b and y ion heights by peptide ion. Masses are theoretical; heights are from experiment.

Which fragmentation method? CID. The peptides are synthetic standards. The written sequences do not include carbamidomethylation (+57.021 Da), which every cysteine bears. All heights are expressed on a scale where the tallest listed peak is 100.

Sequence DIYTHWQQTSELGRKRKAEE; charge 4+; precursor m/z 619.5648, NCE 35
m/z 211.450 (I=0.2) [y5+++]
m/z 229.118 (I=15.3) [b2+]
m/z 254.149 (I=0.2) [y6+++]
m/z 277.103 (I=0.3) [y2+]
m/z 306.182 (I=0.1) [y7+++]
m/z 315.648 (I=0.2) [b5++]
m/z 316.672 (I=0.1) [y5++]
m/z 325.189 (I=0.4) [y8+++]
m/z 348.140 (I=1.0) [y3+]
m/z 362.884 (I=0.9) [y9+++]
m/z 392.182 (I=2.5) [b3+]
m/z 408.687 (I=1.2) [b6++]
m/z 434.909 (I=1.4) [y11+++]
m/z 468.592 (I=4.1) [y12+++]
m/z 476.235 (I=1.2) [y4+]
m/z 487.281 (I=1.9) [y8++]
m/z 493.229 (I=1.2) [b4+]
m/z 511.278 (I=4.2) [y13+++]
m/z 536.746 (I=4.5) [b8++]
m/z 543.823 (I=6.4) [y9++]
m/z 553.964 (I=2.4) [y14+++]
m/z 587.270 (I=11.0) [b9++]
m/z 608.344 (I=8.0) [y10++]
m/z 630.288 (I=1.4) [b5+]
m/z 632.336 (I=1.2) [y5+]
m/z 651.860 (I=12.9) [y11++]
m/z 667.341 (I=0.2) [b16+++]
m/z 695.359 (I=100.0) [y17+++]
m/z 702.384 (I=37.2) [y12++]
m/z 710.040 (I=2.8) [b17+++]
m/z 766.413 (I=31.4) [y13++]
m/z 780.360 (I=1.6) [b13++]
m/z 816.367 (I=4.4) [b6+]
m/z 830.442 (I=7.5) [y14++]
m/z 858.410 (I=0.4) [b14++]
m/z 916.532 (I=0.2) [y7+]
m/z 922.458 (I=0.2) [b15++]
m/z 944.426 (I=2.8) [b7+]
m/z 973.554 (I=0.1) [y8+]
m/z 992.011 (I=4.1) [y16++]
m/z 1042.535 (I=0.1) [y17++]
m/z 1072.485 (I=0.5) [b8+]
m/z 1086.638 (I=0.2) [y9+]
m/z 1180.609 (I=0.1) [y19++]
m/z 1389.607 (I=0.1) [b11+]

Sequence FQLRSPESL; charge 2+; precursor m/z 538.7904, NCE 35
m/z 219.134 (I=24.2) [y2+]
m/z 273.163 (I=0.1) [b4++]
m/z 276.134 (I=48.3) [b2+]
m/z 348.177 (I=1.4) [y3+]
m/z 365.206 (I=1.7) [b6++]
m/z 389.218 (I=11.1) [b3+]
m/z 401.227 (I=3.8) [y7++]
m/z 429.727 (I=15.6) [b7++]
m/z 445.229 (I=16.0) [y4+]
m/z 465.256 (I=6.7) [y8++]
m/z 473.243 (I=100.0) [b8++]
m/z 532.261 (I=5.4) [y5+]
m/z 545.319 (I=19.2) [b4+]
m/z 632.352 (I=21.8) [b5+]
m/z 688.362 (I=27.8) [y6+]
m/z 729.404 (I=1.2) [b6+]
m/z 801.446 (I=89.6) [y7+]
m/z 858.447 (I=55.9) [b7+]
m/z 929.505 (I=1.6) [y8+]
m/z 945.479 (I=12.0) [b8+]

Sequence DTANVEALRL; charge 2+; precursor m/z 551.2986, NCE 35
m/z 217.082 (I=3.6) [b2+]
m/z 288.119 (I=30.1) [b3+]
m/z 288.203 (I=30.1) [y2+]
m/z 301.187 (I=0.1) [y5++]
m/z 350.721 (I=0.1) [y6++]
m/z 401.287 (I=8.5) [y3+]
m/z 402.162 (I=7.5) [b4+]
m/z 407.743 (I=0.7) [y7++]
m/z 443.261 (I=5.2) [y8++]
m/z 472.324 (I=22.6) [y4+]
m/z 485.751 (I=100.0) [b9++]
m/z 501.230 (I=25.9) [b5+]
m/z 601.367 (I=48.4) [y5+]
m/z 630.273 (I=6.1) [b6+]
m/z 700.435 (I=12.3) [y6+]
m/z 701.310 (I=7.1) [b7+]
m/z 814.394 (I=28.4) [b8+]
m/z 814.478 (I=28.4) [y7+]
m/z 885.515 (I=8.0) [y8+]
m/z 970.495 (I=8.2) [b9+]
m/z 986.563 (I=0.1) [y9+]

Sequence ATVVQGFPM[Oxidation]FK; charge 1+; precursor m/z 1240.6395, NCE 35
m/z 371.229 (I=0.8) [b4+]
m/z 441.217 (I=1.9) [y3+]
m/z 499.287 (I=1.4) [b5+]
m/z 538.269 (I=100.0) [y4+]
m/z 556.309 (I=2.4) [b6+]
m/z 685.338 (I=22.9) [y5+]
m/z 703.377 (I=9.1) [b7+]
m/z 742.359 (I=33.4) [y6+]
m/z 800.430 (I=1.6) [b8+]
m/z 870.418 (I=10.3) [y7+]
m/z 947.466 (I=2.3) [b9+]
m/z 969.486 (I=12.9) [y8+]
m/z 1068.555 (I=5.3) [y9+]
m/z 1094.534 (I=7.6) [b10+]
m/z 1169.602 (I=0.5) [y10+]

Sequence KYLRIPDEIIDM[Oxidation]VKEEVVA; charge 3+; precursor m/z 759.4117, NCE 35
m/z 281.179 (I=0.7) [b4++]
m/z 288.192 (I=0.4) [y3+]
m/z 292.166 (I=0.3) [b2+]
m/z 337.690 (I=0.4) [y6++]
m/z 386.247 (I=0.3) [b6++]
m/z 387.224 (I=0.8) [y7++]
m/z 405.250 (I=0.6) [b3+]
m/z 417.234 (I=0.2) [y4+]
m/z 508.282 (I=1.6) [b8++]
m/z 518.255 (I=7.4) [y9++]
m/z 546.277 (I=0.9) [y5+]
m/z 561.351 (I=2.0) [b4+]
m/z 564.824 (I=6.2) [b9++]
m/z 574.797 (I=1.6) [y10++]
m/z 621.366 (I=12.5) [b10++]
m/z 631.339 (I=2.6) [y11++]
m/z 674.372 (I=6.0) [y6+]
m/z 674.435 (I=6.0) [b5+]
m/z 678.880 (I=9.6) [b11++]
m/z 695.860 (I=6.8) [y12++]
m/z 752.397 (I=1.8) [b12++]
m/z 771.488 (I=1.9) [b6+]
m/z 773.440 (I=2.2) [y7+]
m/z 801.900 (I=13.9) [y14++]
m/z 801.932 (I=13.9) [b13++]
m/z 858.442 (I=1.6) [y15++]
m/z 865.979 (I=3.4) [b14++]
m/z 886.515 (I=5.2) [b7+]
m/z 920.476 (I=2.9) [y8+]
m/z 930.500 (I=4.6) [b15++]
m/z 936.493 (I=1.2) [y16++]
m/z 993.035 (I=1.9) [y17++]
m/z 995.022 (I=11.3) [b16++]
m/z 1015.557 (I=1.4) [b8+]
m/z 1035.503 (I=6.9) [y9+]
m/z 1044.556 (I=100.0) [b17++]
m/z 1074.567 (I=8.6) [y18++]
m/z 1128.641 (I=1.8) [b9+]
m/z 1148.587 (I=1.8) [y10+]
m/z 1241.725 (I=1.9) [b10+]
m/z 1261.671 (I=0.6) [y11+]
m/z 1356.752 (I=0.7) [b11+]
m/z 1390.713 (I=0.4) [y12+]
m/z 1602.793 (I=0.1) [y14+]
m/z 1602.856 (I=0.1) [b13+]